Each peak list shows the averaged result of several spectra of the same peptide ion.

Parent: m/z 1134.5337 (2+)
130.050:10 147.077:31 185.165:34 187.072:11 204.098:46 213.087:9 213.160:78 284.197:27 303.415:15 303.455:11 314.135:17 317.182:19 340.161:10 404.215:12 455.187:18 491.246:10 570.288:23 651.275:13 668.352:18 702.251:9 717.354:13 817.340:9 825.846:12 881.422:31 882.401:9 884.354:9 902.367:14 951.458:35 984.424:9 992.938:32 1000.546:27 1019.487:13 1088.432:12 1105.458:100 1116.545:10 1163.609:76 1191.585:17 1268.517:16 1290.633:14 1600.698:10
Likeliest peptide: VLAPDTAGKFYPNQDC(cam)SSLGQ
Match confidence: confident, 99%
PTMs: carbamidomethylation on C16 | Cleavages seen: 11 of 20 | Protein's organism: Escherichia coli
Labelled peaks: 1105.458 y10, 213.160 b2, 1163.609 b11, 204.098 y2, 185.165 a2, 992.938 y18^2, 147.077 y1, 284.197 b3, 1000.546 b10, 570.288 internal-PDTAGK, 317.182 y3, 455.187 internal-PNQD, 314.135 internal-PDT, 1268.517 y11, 651.275 y6, 404.215 y4, 1088.432 y10-NH3, 187.072 y2-NH3, 340.161 internal-PNQ, 1600.698 y14, 130.050 y1-NH3, 491.246 y5, 213.087 internal-PD, 984.424 y18-NH3^2, 702.251 internal-PNQDC(cam)S

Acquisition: The sample material stems from Escherichia coli. How were the ions fragmented? By HCD.